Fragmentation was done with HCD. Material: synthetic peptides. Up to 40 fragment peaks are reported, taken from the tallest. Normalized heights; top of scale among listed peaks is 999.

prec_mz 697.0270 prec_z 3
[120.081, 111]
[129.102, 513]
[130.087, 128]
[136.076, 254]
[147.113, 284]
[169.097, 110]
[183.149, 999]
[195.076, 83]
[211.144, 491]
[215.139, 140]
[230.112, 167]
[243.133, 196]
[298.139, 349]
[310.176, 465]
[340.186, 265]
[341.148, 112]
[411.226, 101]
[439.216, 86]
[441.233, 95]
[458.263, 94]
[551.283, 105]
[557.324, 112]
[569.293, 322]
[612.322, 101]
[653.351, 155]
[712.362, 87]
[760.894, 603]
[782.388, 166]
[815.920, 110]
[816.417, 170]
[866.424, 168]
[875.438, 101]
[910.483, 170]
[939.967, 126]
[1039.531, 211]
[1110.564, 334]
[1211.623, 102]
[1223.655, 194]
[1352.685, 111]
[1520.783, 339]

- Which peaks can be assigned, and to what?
  147.113 y1 +K; 310.176 y2 +Y; 439.216 y3 +E; 653.351 y5 +TL; 782.388 y6 +E; 910.483 y7 +K; 1039.531 y8 +E; 1110.564 y9 +A; 1223.655 y10 +I; 612.322 y10 2+; 1352.685 y11 +E; 712.362 y12 2+ +A; 1520.783 y13 +P; 760.894 y13 2+; 875.438 y15 2+ +TQ; 939.967 y16 2+ +E; 211.144 b2 +PL; 340.186 b3 +E; 441.233 b4 +T; 569.293 b5 +Q; 866.424 b8 +PAE; 129.102 y1-H2O; 130.087 y1-NH3; 815.920 y14-H2O 2+; 816.417 y14-NH3 2+; 551.283 b5-H2O; 183.149 a2; 169.097 internal PA; 215.139 internal TL; 230.112 internal TQ; 243.133 internal LE; 298.139 internal PAE; 411.226 internal PAEI; 136.076 imm Y

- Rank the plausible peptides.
  PLETQPAEIAEKETLEYK
Probability correct: 0.99